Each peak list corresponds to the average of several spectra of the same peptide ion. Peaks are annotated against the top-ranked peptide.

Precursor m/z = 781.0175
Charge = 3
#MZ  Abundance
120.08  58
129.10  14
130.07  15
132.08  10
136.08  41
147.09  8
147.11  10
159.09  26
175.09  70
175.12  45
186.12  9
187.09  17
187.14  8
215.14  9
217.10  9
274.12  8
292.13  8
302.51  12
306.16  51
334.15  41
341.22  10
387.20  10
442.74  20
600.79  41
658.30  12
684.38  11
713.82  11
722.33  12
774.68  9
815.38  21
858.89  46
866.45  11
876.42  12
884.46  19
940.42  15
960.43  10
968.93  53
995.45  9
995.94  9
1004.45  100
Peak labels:
imm(F) 120.08
imm(Y) 136.08
imm(W) 159.09
y1 175.12
int. SW 274.12
int. AGY 292.13
a2 306.16
b2 334.15
y3 387.20
y9(2+) 442.74
y12(2+) 600.79
y13(2+) 658.30
y14-17(2+) 713.82
y14(2+) 722.33
y15(2+) 815.38
y16(2+) 858.89
y17(2+) 940.42
y18(2+) 968.93
y19-18(2+) 995.45
y19-17(2+) 995.94
y19(2+) 1004.45
Match: FWAGYSWQDNSDGGGAVRPDR [confident]
Molecular formula: C103H141N31O33; Monoisotopic mass: 2340.0308 Da; Order not shown by the fragments: F1-W2, N10-D12, G13-R18, P19-D20

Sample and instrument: The sample derives from Escherichia coli. Tandem mass spectra were obtained by HCD.